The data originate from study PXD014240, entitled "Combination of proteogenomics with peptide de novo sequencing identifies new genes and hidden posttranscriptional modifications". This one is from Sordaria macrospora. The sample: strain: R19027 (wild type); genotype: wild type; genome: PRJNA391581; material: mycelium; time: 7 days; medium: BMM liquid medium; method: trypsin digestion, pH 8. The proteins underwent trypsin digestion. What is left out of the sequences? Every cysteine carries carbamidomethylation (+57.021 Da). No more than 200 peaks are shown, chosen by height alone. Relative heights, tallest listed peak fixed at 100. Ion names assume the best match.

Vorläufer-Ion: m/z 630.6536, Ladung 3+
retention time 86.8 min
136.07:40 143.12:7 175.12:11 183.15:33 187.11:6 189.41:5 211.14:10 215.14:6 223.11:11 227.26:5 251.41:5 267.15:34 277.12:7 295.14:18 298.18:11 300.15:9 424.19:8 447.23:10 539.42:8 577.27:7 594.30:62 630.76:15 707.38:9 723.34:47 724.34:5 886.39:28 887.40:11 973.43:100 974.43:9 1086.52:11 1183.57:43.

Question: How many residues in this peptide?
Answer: It has 15 residues.

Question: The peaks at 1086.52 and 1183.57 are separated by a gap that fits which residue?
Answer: The residue matching the gap of 97.05 is proline (P), residue mass 97.05.

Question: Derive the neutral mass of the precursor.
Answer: 1888.939 Da = 3 × (m/z − 1.00728).

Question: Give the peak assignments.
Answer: 175.12 y1, 723.34 y5, 886.39 y6, 973.43 y7, 1086.52 y8, 1183.57 y9, 295.14 b2, 424.19 b3, 594.30 b5, 707.38 b6, 577.27 y4-NH3, 267.15 a2, 183.15 internal LP-CO, 211.14 internal LP, 277.12 internal FE, 298.18 internal PLS, 300.15 internal EIG, 447.23 internal FEIG, 724.34 y5 13C, 887.40 y6 13C, 974.43 y7 13C

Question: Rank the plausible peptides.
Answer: FFEIGLPLSYEQYQR [0.99]

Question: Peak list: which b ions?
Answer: b2, b3, b5 and b6.